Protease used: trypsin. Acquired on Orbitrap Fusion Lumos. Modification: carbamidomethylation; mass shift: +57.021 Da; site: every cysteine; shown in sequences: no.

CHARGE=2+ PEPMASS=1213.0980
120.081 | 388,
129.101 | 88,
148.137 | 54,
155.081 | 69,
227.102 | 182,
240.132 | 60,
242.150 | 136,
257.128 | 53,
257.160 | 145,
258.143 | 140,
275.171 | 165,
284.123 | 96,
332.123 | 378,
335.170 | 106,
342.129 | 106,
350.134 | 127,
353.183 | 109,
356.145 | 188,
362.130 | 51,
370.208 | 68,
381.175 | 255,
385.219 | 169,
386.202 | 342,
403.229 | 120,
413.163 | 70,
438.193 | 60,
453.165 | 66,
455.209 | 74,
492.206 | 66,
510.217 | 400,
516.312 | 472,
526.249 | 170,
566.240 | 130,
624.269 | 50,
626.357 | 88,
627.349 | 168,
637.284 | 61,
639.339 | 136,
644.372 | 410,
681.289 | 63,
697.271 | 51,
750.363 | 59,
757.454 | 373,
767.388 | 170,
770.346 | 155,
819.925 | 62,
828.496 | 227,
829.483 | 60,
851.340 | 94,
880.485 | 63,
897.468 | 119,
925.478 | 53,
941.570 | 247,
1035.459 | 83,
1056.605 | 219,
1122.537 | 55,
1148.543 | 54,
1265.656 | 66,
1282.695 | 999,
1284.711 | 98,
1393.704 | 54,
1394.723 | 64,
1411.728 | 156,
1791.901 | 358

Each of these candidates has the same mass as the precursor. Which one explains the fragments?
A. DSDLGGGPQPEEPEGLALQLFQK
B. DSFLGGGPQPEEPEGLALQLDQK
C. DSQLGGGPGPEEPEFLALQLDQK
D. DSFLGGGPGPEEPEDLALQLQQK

Answer: D

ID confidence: very strong
Assigned peaks: y11+ = 1282.695, y4+ = 516.312, y5+ = 644.372, internal PGPEE = 510.217, imm F = 120.081, b3-H2O+ = 332.123, y6+ = 757.454, y16+ = 1791.901, y3-NH3+ = 386.202, internal PGPE = 381.175, y8+ = 941.570, y7+ = 828.496, y9+ = 1056.605, internal PEE = 356.145, internal PE = 227.102, internal PEDLA = 526.249, y3-H2O+ = 385.219, y5-NH3+ = 627.349, y2+ = 275.171, y12+ = 1411.728, b9-H2O+ = 770.346, y2-H2O+ = 257.160, y2-NH3+ = 258.143, internal LQ = 242.150, b3+ = 350.134, y3+ = 403.229, internal PED = 342.129, internal GPE = 284.123, y1-H2O+ = 129.101, internal PEDL = 455.209, internal GPEE = 413.163, internal GP = 155.081, internal QLQ = 370.208, y11-NH3+ = 1265.656, y12-NH3+ = 1394.723